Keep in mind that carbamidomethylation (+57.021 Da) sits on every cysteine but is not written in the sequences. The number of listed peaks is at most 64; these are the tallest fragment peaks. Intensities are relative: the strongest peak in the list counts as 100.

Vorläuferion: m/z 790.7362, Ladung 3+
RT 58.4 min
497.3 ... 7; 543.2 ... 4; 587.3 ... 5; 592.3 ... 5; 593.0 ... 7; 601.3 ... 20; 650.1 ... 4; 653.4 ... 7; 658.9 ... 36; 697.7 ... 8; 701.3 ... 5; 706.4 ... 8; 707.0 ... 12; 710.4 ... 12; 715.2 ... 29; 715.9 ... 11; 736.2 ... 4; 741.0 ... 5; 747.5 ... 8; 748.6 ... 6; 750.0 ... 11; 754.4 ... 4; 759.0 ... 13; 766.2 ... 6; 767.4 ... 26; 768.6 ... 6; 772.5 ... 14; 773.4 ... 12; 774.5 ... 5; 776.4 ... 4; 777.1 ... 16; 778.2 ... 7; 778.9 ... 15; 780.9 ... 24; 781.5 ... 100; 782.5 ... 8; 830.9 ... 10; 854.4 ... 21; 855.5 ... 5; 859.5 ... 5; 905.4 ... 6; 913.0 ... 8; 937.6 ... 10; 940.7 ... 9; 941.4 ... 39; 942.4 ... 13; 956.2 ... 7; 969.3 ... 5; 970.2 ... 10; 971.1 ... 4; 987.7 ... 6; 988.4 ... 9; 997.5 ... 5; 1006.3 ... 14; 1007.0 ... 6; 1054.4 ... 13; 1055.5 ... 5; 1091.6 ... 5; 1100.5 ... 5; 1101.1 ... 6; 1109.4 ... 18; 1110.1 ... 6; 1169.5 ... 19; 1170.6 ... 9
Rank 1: TPVK[Label:13C(6)]EPNSENVDISSGGGVTGWK[Label:13C(6)] (confident, 99%)
Monoisotopic mass: 2369.1902 Da
Mass error: -1.4 ppm
Share of listed intensity explained: 46%
Cleavages seen: 13 of 22
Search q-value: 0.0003
Precursor neutral mass: 2369.187 Da
Fragment assignments:
497.3	y4
601.3	b11^2
653.4	y6
658.9	b12^2
710.4	y7
747.5	y15-H2O^2
750.0	b14-H2O^2
754.4	b7-H2O
759.0	b14^2
767.4	y8
772.5	b7
830.9	b16^2
854.4	y9
855.5	y9 isotope
905.4	y18^2
937.6	b19^2
941.4	y10
942.4	y10 isotope
970.2	y19^2
988.4	b9
1054.4	y11
1055.5	y11 isotope
1109.4	b22^2
1169.5	y12
1170.6	y12 isotope

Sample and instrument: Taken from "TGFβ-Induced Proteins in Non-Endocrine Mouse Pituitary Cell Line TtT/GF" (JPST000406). Organism of origin: Mus musculus. Conditions of this sample: strain: TtT/GF; material: cultured cells; silac mix: vehicle (light) and TGFβ (heavy); fraction: fraction 5. The sample was digested using trypsin. The mass spectrometer was LTQ Orbitrap. Low-resolution MS/MS; allow 0.5 m/z on fragment masses.